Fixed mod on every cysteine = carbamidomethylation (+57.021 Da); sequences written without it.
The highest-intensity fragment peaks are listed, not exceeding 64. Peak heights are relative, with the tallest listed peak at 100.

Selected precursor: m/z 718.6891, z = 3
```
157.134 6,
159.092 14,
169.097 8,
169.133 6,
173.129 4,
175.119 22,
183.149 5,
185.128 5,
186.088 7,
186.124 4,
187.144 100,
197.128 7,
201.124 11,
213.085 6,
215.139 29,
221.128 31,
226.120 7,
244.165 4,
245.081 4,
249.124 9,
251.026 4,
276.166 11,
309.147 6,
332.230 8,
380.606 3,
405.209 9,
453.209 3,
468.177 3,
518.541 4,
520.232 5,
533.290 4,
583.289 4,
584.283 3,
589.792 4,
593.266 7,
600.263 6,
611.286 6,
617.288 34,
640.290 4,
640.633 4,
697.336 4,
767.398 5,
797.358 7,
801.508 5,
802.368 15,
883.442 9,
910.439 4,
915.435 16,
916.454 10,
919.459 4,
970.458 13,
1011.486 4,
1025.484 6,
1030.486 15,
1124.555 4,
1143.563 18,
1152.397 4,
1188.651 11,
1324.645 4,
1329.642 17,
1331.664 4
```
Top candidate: TLTGDISHWIDLGQPDETR (99%)
Molecular formula: C93H144N26O33
Precursor mass error: +3.0 ppm
Backbone bonds with an ion: 10 of 18
Protein: YaeQ family protein (Rmet_0813, Q1LQ77)
Precursor neutral mass: 2153.045 Da
Peak identities: 159.09 -> imm(W); 173.13 -> int(IS-CO); 175.12 -> y1; 186.09 -> int(GQ); 187.14 -> a2; 197.13 -> b2-H2O; 201.12 -> int(IS); 213.09 -> int(PD); 215.14 -> b2; 226.12 -> int(QP); 276.17 -> y2; 309.15 -> y5++; 405.21 -> y3; 453.21 -> int(DISH); 520.23 -> y4; 600.26 -> y5-NH3; 617.29 -> y5; 802.37 -> y7; 970.46 -> y17++; 1011.49 -> b9; 1030.49 -> y9; 1143.56 -> y10; 1329.64 -> y11

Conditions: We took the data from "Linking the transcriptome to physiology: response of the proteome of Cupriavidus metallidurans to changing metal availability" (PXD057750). The material is from Cupriavidus metallidurans CH34. Recorded for this sample: medium: Tris-buffered mineral salt medium with sodium gluconate. enzyme=trypsin. Fragmentation was carried out by HCD, with Orbitrap Exploris 480 as the instrument.